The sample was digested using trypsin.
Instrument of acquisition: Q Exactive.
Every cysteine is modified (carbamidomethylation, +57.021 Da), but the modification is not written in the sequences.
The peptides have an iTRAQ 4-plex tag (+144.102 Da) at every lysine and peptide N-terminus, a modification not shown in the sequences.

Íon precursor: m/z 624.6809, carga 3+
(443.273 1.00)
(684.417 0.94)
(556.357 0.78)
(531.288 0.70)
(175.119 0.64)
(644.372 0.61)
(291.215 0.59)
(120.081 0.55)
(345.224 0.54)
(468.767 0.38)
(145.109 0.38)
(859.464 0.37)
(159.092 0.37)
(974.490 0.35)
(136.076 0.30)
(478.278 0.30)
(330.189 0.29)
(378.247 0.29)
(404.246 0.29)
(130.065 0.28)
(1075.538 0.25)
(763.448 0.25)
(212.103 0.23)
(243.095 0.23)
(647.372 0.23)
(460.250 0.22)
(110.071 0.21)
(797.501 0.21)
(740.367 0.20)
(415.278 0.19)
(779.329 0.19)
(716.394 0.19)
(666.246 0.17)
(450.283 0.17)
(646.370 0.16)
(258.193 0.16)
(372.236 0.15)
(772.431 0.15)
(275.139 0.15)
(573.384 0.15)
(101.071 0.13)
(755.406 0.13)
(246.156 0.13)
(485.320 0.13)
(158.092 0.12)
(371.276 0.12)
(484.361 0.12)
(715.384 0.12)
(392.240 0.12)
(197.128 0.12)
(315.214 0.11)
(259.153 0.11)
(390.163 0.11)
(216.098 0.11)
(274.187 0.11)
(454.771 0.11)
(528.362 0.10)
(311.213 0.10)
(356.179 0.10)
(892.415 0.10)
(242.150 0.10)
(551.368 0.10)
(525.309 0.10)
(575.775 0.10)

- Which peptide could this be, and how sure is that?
  NALLQLTDSQIADVAR (99%)

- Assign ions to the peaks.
  imm. Q (101.071), tag ion (145.109), y1-17 (158.092), y1 (175.119), internal SQ (216.098), internal LQ (242.150), y2 (246.156), b1 (259.153), b2 (330.189), y3 (345.224), a3 (415.278), b3 (443.273), y4 (460.250), a4 (528.362), y5 (531.288), b4 (556.357), y6 (644.372), b5 (684.417), y13^2 (715.384), y7-17 (755.406), y7 (772.431), b6 (797.501), y8 (859.464), y9 (974.490), y10 (1075.538)

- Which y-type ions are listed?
  y1, y2, y3, y4, y5, y6, y7, y8, y9, y10 and y13.

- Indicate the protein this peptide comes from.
  U5 small nuclear ribonucleoprotein 200 kDa helicase (Snrnp200, Q6P4T2), residues 1994 to 2009.

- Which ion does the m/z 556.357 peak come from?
  The identity of the m/z 556.357 peak is b4: the first 4 residues (NALL), charge 1+.

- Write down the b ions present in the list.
  b1, b2, b3, b4, b5 and b6.